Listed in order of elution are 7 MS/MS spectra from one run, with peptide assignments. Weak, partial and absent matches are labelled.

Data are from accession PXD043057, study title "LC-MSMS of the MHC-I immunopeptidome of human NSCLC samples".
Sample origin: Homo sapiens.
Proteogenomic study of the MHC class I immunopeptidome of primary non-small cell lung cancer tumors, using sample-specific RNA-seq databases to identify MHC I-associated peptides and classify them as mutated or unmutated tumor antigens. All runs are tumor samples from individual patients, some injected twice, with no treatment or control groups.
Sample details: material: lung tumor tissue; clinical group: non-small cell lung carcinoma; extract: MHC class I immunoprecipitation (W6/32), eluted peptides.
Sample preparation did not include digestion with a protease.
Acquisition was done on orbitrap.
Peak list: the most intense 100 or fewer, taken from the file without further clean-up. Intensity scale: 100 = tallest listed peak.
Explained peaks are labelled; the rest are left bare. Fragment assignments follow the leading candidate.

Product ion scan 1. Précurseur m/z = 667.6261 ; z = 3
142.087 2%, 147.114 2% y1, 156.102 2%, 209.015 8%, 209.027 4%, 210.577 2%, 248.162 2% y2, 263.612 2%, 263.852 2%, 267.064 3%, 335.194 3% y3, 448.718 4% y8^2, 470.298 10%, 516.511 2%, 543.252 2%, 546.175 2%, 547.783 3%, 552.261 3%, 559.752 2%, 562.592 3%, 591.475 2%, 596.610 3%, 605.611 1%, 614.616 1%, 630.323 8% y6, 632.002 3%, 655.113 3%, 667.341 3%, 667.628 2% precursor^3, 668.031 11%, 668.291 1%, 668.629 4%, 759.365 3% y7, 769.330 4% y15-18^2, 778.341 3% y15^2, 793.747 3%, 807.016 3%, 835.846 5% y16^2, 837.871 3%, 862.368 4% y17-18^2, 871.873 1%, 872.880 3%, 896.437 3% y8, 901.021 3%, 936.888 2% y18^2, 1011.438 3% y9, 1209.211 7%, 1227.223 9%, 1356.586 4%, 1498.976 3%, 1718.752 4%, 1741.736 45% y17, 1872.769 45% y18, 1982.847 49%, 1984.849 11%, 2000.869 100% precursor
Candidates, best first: {"KMADEAGSEADHEGTHSTK": "almost certain, 99%"}

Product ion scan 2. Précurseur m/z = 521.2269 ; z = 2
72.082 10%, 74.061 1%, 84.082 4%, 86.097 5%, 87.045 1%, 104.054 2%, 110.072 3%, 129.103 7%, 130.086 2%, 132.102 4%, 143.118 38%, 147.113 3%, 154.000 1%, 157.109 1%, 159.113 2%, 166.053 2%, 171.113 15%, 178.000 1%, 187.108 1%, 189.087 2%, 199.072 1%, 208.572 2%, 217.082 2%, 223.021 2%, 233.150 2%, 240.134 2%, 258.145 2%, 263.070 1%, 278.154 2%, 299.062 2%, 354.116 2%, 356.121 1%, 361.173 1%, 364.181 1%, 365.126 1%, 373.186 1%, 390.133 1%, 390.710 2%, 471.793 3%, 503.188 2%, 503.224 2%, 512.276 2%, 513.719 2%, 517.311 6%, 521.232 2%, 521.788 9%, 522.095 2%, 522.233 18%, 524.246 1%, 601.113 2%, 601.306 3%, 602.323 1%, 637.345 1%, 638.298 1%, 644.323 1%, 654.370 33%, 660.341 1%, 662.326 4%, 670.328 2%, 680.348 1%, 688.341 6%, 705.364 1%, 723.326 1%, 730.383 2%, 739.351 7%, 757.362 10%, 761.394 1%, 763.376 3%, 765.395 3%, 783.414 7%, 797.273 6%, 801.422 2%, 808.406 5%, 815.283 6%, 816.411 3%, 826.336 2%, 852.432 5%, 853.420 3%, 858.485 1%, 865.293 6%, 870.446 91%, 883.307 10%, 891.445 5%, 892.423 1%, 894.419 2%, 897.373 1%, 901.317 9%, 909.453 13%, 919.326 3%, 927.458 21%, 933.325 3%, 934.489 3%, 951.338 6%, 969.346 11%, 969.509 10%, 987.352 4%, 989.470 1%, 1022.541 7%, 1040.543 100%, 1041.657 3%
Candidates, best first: not identified
Part of the spectrum fits: AVSEHRQTL (2+), giving 132.102 (y1) | 171.113 (b2) | 233.150 (y2) | 258.145 (b3) | 517.311 (y4) | 524.246 (b5) | 654.370 (y5) | 680.348 (b6) | 783.414 (y6) | 808.406 (b7) | 870.446 (y7) | 909.453 (b8) | 969.509 (y8)

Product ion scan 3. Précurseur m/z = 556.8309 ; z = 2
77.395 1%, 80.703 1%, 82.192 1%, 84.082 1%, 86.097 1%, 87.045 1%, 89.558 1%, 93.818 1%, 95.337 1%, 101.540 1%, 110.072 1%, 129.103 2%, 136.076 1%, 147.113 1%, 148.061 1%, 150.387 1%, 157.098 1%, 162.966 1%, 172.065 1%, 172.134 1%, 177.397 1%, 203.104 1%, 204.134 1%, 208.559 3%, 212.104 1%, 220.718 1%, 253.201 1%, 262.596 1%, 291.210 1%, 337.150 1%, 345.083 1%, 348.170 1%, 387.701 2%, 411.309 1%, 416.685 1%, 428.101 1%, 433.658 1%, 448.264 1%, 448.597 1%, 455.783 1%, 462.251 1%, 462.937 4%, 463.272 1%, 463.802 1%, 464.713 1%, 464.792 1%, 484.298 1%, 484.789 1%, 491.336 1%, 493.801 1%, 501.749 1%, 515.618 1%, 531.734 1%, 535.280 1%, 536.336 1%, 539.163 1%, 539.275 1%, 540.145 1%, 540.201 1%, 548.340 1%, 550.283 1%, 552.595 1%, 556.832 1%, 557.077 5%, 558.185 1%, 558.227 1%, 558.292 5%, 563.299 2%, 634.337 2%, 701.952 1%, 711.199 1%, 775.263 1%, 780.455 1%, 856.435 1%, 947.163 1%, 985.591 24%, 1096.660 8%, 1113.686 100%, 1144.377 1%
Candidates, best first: none found

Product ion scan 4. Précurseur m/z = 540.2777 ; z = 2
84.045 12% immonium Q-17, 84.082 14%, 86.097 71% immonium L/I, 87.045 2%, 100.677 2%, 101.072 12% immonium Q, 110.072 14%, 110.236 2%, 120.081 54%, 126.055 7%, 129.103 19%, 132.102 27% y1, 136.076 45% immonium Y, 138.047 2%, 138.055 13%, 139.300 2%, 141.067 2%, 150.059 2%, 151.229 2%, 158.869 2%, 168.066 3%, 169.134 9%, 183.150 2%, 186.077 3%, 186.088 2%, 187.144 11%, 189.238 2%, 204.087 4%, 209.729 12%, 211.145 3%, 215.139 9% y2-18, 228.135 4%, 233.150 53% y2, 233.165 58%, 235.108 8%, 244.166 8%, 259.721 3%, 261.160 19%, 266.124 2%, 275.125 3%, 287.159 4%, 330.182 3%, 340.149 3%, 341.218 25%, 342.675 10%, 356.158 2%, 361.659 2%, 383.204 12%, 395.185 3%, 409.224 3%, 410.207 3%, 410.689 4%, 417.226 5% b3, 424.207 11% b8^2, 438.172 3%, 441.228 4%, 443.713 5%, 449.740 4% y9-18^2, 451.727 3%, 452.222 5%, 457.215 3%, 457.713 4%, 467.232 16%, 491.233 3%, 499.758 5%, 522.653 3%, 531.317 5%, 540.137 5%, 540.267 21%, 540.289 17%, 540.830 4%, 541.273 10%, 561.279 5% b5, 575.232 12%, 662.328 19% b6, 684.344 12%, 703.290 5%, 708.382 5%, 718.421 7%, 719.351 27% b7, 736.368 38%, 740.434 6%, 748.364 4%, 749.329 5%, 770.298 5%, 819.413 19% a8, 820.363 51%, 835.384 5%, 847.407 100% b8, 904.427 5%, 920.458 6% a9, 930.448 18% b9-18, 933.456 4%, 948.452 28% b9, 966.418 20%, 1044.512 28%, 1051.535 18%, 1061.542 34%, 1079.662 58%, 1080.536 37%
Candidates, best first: {"YPRSGTGQTI": "highly likely, 95%"}

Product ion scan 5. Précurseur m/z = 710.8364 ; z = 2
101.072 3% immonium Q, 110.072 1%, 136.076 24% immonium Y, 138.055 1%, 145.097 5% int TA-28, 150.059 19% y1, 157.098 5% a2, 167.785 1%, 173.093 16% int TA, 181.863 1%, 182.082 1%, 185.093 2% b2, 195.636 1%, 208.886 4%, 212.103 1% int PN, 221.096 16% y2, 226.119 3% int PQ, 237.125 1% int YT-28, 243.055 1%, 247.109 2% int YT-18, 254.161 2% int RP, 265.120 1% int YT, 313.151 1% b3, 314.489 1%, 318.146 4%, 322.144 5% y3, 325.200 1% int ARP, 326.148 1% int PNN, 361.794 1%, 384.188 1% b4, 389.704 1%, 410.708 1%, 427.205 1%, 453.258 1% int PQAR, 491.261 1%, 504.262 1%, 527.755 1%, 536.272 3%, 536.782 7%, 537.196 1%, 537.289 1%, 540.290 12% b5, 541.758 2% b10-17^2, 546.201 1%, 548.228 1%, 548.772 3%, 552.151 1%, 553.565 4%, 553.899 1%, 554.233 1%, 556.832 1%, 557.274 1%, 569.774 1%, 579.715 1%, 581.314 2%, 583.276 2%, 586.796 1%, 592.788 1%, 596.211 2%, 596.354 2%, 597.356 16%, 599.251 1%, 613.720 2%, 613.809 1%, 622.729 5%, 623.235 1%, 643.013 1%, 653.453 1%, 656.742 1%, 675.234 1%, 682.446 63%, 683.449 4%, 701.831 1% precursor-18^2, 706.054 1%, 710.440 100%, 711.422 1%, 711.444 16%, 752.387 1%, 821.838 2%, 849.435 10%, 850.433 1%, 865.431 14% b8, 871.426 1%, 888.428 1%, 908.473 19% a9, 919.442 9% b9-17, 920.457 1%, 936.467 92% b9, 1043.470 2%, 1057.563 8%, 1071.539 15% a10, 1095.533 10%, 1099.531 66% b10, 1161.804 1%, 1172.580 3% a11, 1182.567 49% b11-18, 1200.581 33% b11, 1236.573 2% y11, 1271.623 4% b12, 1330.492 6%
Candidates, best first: {"SPQARPNNAYTAM": "almost certain, 99%"}

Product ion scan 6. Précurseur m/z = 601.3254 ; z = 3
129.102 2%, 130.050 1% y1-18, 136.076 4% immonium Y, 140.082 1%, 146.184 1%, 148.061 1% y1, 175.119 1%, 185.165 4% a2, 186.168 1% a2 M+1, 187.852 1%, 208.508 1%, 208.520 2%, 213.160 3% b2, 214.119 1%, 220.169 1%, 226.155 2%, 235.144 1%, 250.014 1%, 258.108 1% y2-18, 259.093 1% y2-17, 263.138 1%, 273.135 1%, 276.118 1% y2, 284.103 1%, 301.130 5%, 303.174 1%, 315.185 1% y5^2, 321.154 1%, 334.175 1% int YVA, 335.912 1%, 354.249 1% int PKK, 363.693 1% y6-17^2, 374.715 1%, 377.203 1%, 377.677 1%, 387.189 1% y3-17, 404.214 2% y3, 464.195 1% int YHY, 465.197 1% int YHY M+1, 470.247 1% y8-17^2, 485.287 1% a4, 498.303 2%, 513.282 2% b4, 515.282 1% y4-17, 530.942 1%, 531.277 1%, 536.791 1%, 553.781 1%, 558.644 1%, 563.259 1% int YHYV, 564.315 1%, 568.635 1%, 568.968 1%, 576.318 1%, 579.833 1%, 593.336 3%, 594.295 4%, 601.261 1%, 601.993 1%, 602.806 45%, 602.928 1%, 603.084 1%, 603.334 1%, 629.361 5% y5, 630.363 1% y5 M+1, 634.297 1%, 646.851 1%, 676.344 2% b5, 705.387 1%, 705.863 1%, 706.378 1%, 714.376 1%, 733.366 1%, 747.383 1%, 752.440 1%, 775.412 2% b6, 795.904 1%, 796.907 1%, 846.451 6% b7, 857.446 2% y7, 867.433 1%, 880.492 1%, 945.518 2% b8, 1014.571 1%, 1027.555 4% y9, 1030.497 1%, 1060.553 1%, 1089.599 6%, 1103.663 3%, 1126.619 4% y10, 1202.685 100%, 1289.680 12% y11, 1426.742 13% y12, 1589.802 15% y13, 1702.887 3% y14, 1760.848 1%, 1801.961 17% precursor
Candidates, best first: {"VLYHYVAVNNPKKQE": "almost certain, 99%"}

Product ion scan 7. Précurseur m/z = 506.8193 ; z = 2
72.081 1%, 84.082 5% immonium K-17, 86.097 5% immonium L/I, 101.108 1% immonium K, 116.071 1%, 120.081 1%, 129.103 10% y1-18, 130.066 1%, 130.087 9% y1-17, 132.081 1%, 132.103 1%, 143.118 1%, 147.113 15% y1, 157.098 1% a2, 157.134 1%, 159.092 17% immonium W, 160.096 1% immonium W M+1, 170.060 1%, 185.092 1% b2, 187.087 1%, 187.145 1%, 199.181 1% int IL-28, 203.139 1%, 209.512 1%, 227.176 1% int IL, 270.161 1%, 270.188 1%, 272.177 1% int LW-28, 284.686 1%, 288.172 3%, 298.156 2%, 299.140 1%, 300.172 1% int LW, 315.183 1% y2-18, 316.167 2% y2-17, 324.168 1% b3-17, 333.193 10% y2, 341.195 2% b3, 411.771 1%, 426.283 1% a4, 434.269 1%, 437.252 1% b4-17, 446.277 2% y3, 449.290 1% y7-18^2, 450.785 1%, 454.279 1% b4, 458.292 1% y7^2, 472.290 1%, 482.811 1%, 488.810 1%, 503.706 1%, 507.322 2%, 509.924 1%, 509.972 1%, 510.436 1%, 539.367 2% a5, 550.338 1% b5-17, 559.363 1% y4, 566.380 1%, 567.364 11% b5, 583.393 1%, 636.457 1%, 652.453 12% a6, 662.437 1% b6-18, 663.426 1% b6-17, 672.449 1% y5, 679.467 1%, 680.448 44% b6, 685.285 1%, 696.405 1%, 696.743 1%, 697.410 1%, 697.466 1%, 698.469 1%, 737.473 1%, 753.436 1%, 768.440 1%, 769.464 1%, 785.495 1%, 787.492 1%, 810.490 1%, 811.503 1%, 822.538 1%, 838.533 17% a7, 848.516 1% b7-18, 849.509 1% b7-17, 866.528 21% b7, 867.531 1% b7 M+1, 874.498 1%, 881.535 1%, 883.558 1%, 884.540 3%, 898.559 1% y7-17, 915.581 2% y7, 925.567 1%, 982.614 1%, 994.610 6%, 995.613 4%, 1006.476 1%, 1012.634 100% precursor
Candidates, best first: {"PSRILLWK": "almost certain, 98%"}